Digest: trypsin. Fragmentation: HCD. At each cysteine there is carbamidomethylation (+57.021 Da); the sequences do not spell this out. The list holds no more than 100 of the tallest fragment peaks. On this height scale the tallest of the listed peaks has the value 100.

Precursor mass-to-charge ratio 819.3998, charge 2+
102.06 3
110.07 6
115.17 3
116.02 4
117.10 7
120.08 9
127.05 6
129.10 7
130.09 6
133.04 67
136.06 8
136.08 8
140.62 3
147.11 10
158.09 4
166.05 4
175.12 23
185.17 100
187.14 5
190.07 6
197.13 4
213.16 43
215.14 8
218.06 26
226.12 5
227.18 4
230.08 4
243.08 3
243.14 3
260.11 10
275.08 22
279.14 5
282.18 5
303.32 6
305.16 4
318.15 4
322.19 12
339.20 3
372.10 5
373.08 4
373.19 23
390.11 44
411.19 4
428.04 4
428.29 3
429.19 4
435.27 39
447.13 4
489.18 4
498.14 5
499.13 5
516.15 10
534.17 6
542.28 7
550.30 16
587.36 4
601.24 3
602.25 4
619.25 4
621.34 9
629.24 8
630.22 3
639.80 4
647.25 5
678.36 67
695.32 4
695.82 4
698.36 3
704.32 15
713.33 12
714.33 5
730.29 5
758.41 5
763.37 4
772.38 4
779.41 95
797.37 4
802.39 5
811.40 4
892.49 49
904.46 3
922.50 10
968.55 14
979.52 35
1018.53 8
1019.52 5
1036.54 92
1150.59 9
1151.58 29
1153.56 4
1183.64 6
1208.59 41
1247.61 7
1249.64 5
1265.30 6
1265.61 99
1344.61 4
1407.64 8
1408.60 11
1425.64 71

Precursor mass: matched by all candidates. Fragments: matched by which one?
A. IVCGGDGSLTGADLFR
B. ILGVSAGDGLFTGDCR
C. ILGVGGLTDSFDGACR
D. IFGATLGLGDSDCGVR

Choose A, IVCGGDGSLTGADLFR. Counting the matched b and y ions gives 17 for A, 2 for B, 2 for C and 1 for D.

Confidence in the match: 99%
Marked peaks: 120.08 (imm F), 133.04 (imm C(cam)), 158.09 (y1-NH3), 175.12 (y1), 185.17 (a2), 187.14 (int. LT-CO), 190.07 (int. CG-CO), 197.13 (int. LT-H2O), 213.16 (b2), 215.14 (int. LT), 218.06 (int. CG), 230.08 (int. GGD), 260.11 (int. VC), 275.08 (int. CGG), 305.16 (y2-NH3), 322.19 (y2), 373.19 (b3), 390.11 (int. CGGD), 435.27 (y3), 550.30 (y4), 621.34 (y5), 678.36 (y6), 704.32 (y14-H2O++), 713.33 (y14++), 779.41 (y7), 892.49 (y8), 979.52 (y9), 1018.53 (y10-H2O), 1019.52 (y10-NH3), 1036.54 (y10), 1151.58 (y11), 1208.59 (y12), 1247.61 (y13-H2O), 1265.61 (y13), 1407.64 (y14-H2O), 1425.64 (y14)